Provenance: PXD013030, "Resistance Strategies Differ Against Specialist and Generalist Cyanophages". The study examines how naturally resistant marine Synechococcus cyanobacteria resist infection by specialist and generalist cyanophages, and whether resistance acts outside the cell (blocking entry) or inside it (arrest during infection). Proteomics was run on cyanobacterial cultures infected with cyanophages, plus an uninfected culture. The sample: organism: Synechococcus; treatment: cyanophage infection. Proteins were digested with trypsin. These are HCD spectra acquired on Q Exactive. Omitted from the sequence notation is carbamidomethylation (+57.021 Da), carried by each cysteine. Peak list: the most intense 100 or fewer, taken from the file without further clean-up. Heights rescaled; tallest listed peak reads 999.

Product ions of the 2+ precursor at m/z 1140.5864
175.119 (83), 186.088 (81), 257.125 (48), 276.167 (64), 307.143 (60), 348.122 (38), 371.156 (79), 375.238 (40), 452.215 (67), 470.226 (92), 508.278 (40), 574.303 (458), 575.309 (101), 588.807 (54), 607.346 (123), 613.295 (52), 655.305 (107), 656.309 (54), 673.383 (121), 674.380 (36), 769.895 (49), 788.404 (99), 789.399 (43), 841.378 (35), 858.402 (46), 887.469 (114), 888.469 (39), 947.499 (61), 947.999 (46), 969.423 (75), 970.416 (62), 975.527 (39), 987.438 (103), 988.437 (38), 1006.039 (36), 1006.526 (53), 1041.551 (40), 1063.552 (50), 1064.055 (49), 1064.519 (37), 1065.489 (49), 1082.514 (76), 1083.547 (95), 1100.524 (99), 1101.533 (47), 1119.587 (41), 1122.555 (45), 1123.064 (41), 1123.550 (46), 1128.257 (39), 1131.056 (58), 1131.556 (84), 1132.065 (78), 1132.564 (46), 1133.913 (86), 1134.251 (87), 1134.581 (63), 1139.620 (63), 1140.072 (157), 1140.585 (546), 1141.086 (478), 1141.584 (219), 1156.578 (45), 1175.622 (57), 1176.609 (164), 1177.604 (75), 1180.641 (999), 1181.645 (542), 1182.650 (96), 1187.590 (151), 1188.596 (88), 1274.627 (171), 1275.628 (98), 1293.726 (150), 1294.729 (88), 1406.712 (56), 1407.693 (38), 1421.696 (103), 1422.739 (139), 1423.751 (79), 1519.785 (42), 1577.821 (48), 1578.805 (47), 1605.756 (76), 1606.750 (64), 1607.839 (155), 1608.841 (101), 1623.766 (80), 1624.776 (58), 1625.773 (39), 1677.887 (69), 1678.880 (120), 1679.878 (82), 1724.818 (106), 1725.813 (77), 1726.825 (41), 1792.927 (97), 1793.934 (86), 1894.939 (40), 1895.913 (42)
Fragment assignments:
| m/z | ion |
|---|---|
| 186.088 | NA internal |
| 257.125 | AGQ internal |
| 307.143 | y2+ |
| 371.156 | b4-H2O+ |
| 470.226 | b5-H2O+ |
| 508.278 | PPVVD internal |
| 574.303 | y5+ |
| 575.309 | y5+ isotope |
| 607.346 | PPVVDV internal |
| 655.305 | b7-H2O+ |
| 656.309 | b7-H2O+ isotope |
| 788.404 | y7+ |
| 841.378 | b9-NH3+ |
| 858.402 | b9+ |
| 887.469 | y8+ |
| 888.469 | y8+ isotope |
| 969.423 | b10-H2O+ |
| 987.438 | b10+ |
| 988.437 | b10+ isotope |
| 1082.514 | b11-H2O+ |
| 1100.524 | b11+ |
| 1101.533 | b11+ isotope |
| 1140.585 | precursor++ |
| 1141.086 | precursor++ isotope |
| 1141.584 | precursor++ 2nd isotope |
| 1180.641 | y11+ |
| 1181.645 | y11+ isotope |
| 1182.650 | y11+ 2nd isotope |
| 1293.726 | y12+ |
| 1294.729 | y12+ isotope |
| 1607.839 | y15+ |
| 1608.841 | y15+ isotope |
| 1678.880 | y16+ |
| 1679.878 | y16+ isotope |
| 1792.927 | y17+ |
| 1793.934 | y17+ isotope |
First choice: ESATVNAGQELPPVVDVPGLCK
Probability: 99%
Mods: only the fixed ones
Formula: C98H162N26O34S
Monoisotopic mass: 2279.1467 Da
Mass error: +5.0 ppm
Backbone bonds with an ion: 10 of 21
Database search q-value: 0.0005
Measured neutral mass: 2279.158 Da
Stretches of unproven order: E1-V5, G8-Q9, P12-V14, D16-V17, P18-L20, C21-K22